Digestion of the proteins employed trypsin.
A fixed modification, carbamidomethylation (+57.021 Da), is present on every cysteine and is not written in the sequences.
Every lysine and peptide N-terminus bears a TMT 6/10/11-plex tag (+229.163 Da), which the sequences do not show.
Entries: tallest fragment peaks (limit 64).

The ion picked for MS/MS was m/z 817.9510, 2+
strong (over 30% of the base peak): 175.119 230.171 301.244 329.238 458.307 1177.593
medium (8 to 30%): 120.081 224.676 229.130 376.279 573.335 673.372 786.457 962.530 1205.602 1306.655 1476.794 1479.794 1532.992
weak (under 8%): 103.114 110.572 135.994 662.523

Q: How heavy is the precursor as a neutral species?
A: First m/z − 1.00728, then × 2: 1633.887 Da.

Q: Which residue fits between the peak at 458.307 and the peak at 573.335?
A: For a gap of 115.028, the match is aspartate (D), with residue mass 115.027.

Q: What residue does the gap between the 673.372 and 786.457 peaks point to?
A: A gap of 113.085 fits leucine or isoleucine (L/I), residue mass 113.084.

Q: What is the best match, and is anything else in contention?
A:
1. VTGGELFEDIVAR	0.99

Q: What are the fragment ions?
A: 230.171 whole tag; 458.307 y4; 1177.593 b9; 329.238 b1; 301.244 a1; 175.119 y1; 1306.655 y12; 786.457 b6; 229.130 y2-NH3; 673.372 b5; 120.081 imm F; 573.335 y5; 1205.602 y11; 962.530 y8

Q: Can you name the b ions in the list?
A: b1, b5, b6 and b9.

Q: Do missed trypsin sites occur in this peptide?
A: No.

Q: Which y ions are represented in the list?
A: y1, y4, y5, y8, y11 and y12.